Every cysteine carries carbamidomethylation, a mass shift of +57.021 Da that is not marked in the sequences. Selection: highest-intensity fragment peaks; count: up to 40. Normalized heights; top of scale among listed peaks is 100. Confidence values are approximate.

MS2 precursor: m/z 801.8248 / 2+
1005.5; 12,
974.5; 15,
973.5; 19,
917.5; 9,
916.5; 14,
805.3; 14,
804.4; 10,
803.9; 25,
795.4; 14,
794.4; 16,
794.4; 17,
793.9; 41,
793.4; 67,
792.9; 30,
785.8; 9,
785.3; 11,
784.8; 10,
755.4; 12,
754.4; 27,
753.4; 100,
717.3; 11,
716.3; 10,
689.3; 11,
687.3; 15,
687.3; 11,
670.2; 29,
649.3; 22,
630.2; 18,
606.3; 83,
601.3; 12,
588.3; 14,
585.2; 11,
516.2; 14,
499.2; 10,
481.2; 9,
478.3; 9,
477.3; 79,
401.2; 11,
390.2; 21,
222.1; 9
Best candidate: DNGNDNGYFESSQR
How sure: firm, 99%
Chemical formula: C64H91N21O28 | Calculated mass: 1601.6342 Da | Mass error: +0.5 ppm | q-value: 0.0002 | Protein: Altered inheritance of mitochondria protein 6 (AIM6, Q07716) | Observed mass: 1601.635 Da | Cleavage: one end was not made by the enzyme | Order taken from the database: D1-N4, S12-R14
Annotation: 390.2 (y_3+) | 401.2 (b_4+) | 477.3 (y_4+) | 478.3 (y_4+ 13C) | 499.2 (b_5-NH3+) | 516.2 (b_5+) | 588.3 (y_5-H2O+) | 606.3 (y_5+) | 630.2 (b_6+) | 670.2 (b_7-NH3+) | 687.3 (b_7+) | 753.4 (y_6+) | 754.4 (y_6+ 13C) | 792.9 (precursor-H2O++) | 916.5 (y_7+) | 917.5 (y_7+ 13C) | 973.5 (y_8+)

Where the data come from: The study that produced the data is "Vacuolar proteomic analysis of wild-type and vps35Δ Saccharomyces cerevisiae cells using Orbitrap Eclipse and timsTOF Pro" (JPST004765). Derived from Saccharomyces cerevisiae. Vacuoles isolated from stationary-phase yeast cells; label-free LC-MS/MS acquired on Orbitrap Eclipse and timsTOF Pro for cross-validation. The sample: strain: BY4741; material: isolated vacuoles; genotype: wild type; time: stationary phase. The digestion used trypsin. The fragment scans are low resolution (about ±0.5 m/z).